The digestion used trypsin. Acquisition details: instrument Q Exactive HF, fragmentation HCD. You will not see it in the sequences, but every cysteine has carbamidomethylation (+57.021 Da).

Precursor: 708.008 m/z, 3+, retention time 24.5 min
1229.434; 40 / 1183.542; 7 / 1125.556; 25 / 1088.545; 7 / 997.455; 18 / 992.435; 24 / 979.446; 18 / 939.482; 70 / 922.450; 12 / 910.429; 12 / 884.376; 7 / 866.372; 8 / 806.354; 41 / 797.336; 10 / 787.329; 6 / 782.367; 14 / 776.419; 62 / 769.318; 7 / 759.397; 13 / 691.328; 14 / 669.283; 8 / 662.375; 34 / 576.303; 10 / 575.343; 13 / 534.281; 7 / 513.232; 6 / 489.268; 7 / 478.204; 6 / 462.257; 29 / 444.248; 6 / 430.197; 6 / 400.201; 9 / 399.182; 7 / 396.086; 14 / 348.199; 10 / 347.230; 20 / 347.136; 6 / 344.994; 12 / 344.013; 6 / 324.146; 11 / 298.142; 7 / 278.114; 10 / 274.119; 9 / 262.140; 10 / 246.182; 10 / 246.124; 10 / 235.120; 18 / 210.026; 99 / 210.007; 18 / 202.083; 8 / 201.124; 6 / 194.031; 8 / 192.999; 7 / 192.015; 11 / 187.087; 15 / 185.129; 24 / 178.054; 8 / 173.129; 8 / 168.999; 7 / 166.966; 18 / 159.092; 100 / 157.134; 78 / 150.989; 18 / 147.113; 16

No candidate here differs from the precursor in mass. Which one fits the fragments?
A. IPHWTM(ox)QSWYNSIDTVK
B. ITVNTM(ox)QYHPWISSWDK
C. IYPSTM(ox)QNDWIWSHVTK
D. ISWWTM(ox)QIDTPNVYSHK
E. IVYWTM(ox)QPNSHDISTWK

A - IPHWTM(ox)QSWYNSIDTVK. Matched b and y ions per candidate: 15 for A, 2 for B, 2 for C, 2 for D and 1 for E.

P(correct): 99%
Fragment ions:
y1: 147.113
W immonium: 159.092
internal-SI-CO: 173.129
internal-SI: 201.124
internal-NS: 202.083
internal-PH: 235.120
internal-SW-CO: 246.124
y2: 246.182
internal-SW: 274.119
internal-YN: 278.114
internal-HW: 324.146
y3: 347.230
b3: 348.199
internal-NSID: 430.197
y4-H2O: 444.248
y4: 462.257
b4: 534.281
y5: 575.343
y6: 662.375
internal-PHWTM(ox): 669.283
y7-NH3: 759.397
y7: 776.419
b6: 782.367
b7: 910.429
y8-NH3: 922.450
y8: 939.482
b8-H2O: 979.446
b8: 997.455
y9: 1125.556
b9: 1183.542